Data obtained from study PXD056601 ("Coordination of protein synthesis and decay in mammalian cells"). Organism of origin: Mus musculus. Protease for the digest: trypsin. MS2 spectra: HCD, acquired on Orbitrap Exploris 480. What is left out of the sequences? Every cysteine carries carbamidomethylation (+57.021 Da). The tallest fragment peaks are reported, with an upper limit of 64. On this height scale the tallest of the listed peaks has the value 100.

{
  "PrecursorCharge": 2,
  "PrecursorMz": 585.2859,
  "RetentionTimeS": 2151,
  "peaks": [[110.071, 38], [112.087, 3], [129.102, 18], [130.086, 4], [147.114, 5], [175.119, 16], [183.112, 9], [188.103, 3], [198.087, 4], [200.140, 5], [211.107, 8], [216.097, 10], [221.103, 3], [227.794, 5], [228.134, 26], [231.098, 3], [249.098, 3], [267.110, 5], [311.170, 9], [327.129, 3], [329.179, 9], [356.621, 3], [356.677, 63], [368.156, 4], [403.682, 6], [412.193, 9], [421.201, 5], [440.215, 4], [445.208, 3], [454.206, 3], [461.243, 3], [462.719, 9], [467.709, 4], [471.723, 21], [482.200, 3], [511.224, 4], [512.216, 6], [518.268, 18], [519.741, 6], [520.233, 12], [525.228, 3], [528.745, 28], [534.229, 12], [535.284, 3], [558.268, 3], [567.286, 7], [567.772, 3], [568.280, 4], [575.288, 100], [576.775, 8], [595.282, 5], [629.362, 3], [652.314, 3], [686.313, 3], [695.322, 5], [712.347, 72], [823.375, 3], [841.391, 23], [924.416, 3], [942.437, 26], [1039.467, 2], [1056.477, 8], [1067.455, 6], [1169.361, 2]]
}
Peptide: INTEHGGSQAR, probability 0.99
Formula: C46H76N18O18 | Intensity explained: 82% | Source protein: Protein transport protein Sec23B (Sec23b, Q9D662) | Position in protein: 708-718 | Protein's organism: Mus musculus | Precursor neutral mass: 1168.557 Da | Order not fixed by the main ion series: S8-Q9
Identified fragments: {"175.12": "y1", "461.24": "y4", "518.27": "y5", "575.29": "y6", "712.35": "y7", "356.68": "y7^2", "841.39": "y8", "421.20": "y8^2", "942.44": "y9", "471.72": "y9^2", "1056.48": "y10", "528.75": "y10^2", "228.13": "b2", "329.18": "b3", "595.28": "b5", "924.42": "b9", "558.27": "y6-NH3", "695.32": "y7-NH3", "823.38": "y8-H2O", "412.19": "y8-H2O^2", "519.74": "y10-H2O^2", "520.23": "y10-NH3^2", "211.11": "b2-NH3", "311.17": "b3-H2O", "440.22": "b4-H2O", "200.14": "a2", "567.29": "a5", "576.78": "prec-NH3^2", "188.10": "int(NT-CO)", "198.09": "int(NT-H2O)", "216.10": "int(NT)", "231.10": "int(TE)", "249.10": "int(EH-H2O)", "267.11": "int(EH)", "368.16": "int(TEH)", "482.20": "int(NTEH)", "110.07": "imm. H", "112.09": "imm. R-NH3"}